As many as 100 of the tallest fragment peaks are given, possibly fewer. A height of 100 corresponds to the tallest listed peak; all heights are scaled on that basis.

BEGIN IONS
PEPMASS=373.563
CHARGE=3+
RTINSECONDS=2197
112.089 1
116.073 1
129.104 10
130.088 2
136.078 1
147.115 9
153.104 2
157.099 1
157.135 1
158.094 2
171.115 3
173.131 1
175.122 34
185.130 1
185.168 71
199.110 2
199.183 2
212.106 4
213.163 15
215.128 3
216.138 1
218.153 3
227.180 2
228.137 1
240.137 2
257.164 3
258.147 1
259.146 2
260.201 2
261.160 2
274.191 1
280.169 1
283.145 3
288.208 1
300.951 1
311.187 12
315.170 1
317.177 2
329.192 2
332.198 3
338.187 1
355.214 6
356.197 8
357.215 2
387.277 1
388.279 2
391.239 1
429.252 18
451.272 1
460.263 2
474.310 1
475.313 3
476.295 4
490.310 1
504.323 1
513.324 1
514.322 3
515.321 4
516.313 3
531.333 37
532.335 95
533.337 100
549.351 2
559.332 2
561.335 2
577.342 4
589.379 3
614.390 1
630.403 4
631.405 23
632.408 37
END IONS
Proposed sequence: KVYVSIPNAK - 0.90
Chemical formula: C52H87N13O14
Calculated mass: 1117.6495 Da
Cleavages seen: 7 of 9
Source protein: 30S ribosomal protein S1 (rpfA, A0A1D2LUN4)
Protein positions: 30-39
Precursor neutral mass: 1117.667 Da
Fragment annotation:
m/z 429.25: y4
m/z 129.10: y1-H2O
m/z 147.12: y1
m/z 577.34: b5
m/z 215.13: y4(2+)
m/z 332.20: y3
m/z 218.15: y2
m/z 559.33: b5-H2O
m/z 130.09: y1-NH3
m/z 549.35: a5
m/z 490.31: b4
m/z 315.17: y3-NH3
m/z 391.24: b3
m/z 280.17: b5-H2O(2+)
m/z 136.08: imm Y

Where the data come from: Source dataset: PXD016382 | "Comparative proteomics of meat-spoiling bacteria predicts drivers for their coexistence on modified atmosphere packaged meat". Sample conditions: material: bacterial cells; medium: meat simulation medium; time: exponential growth phase. The protease used was trypsin. MS instrument: Q Exactive HF-X | fragmentation: HCD.